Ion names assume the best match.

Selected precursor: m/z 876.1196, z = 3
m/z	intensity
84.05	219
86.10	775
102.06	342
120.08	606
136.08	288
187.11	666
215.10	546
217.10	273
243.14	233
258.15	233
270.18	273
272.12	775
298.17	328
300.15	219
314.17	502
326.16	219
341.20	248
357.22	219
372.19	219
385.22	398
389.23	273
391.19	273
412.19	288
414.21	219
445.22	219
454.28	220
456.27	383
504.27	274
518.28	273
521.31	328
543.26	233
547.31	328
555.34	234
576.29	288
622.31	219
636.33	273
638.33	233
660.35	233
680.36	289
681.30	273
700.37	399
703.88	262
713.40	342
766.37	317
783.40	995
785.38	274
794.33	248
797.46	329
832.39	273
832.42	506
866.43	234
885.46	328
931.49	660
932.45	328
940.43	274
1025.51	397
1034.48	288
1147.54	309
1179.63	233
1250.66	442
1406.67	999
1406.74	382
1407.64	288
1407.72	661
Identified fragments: 518.28: y4 | 832.39: y7 | 931.49: y8 | 1406.67: y12 | 215.10: b2 | 272.12: b3 | 797.46: b8 | 258.15: y2-H2O | 187.11: a2 | 270.18: int VGI | 120.08: imm(F)
Best candidate: DVGIVALEIYFPSQYVDQAELEK - 90%
Mods: none | Elemental formula: C121H184N26O39 | Theoretical neutral mass: 2625.3214 Da | Precursor mass error: +5.9 ppm | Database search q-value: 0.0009 | Taxon: Homo sapiens | Order not fixed by the main ion series: D1-V2, I4-E8, I9-F11, P12-Y15, D17-A19, E20-K23

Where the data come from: The origin of the sample is Homo sapiens. Peptides were produced with trypsin as the protease. Instrument for these spectra: TripleTOF 5600.